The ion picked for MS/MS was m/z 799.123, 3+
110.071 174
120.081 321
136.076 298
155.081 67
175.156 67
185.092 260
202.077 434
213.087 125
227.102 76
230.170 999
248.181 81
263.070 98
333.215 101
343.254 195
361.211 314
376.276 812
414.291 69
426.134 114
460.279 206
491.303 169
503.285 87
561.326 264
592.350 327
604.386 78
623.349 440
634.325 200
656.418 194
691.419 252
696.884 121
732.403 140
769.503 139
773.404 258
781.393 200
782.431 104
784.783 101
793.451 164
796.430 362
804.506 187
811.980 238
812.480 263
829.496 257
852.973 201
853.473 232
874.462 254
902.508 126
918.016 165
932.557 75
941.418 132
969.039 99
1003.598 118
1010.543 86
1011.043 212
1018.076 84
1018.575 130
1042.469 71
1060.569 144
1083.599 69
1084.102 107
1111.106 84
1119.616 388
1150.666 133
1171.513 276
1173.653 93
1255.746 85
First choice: [+229.1629]-MVTPDK[+229.1629]DFAQLVTDK[+229.1629]
Estimated confidence: 0.99
Modifications: a TMT 6/10/11-plex tag on the N-terminus, a TMT 6/10/11-plex tag on K6 and a TMT 6/10/11-plex tag on K15
Calculated mass: 2394.3437 Da
Intensity explained: 60%
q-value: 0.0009
Precursor neutral mass: 2394.347 Da
Order taken from the database: P4-D5, K6-D7
Annotated peaks:
230.170 → tag ion
376.276 → y1
623.349 → b7^2
796.430 → b10^2
592.350 → y3
120.081 → imm F
361.211 → b1
561.326 → b3
812.480 → y10^2 M+1
185.092 → PD-28 internal
773.404 → b5
691.419 → y4
811.980 → y10^2
853.473 → b11^2 M+1
460.279 → b2
852.973 → b11^2
804.506 → y5
491.303 → y2
918.016 → y12^2
793.451 → parent-17^3
732.403 → b9^2
1150.666 → y8
1018.575 → y14^2 M+1
902.508 → b12^2
213.087 → PD internal
696.884 → b8^2
1003.598 → y7
333.215 → a1
1010.543 → b14^2
1018.076 → y14^2
932.557 → y6

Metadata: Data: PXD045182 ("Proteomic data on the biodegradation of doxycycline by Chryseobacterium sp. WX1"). The analysed material came from Chryseobacterium sp. P567. enzyme=trypsin. The instrument was Orbitrap Exploris 480, and the fragmentation method was HCD.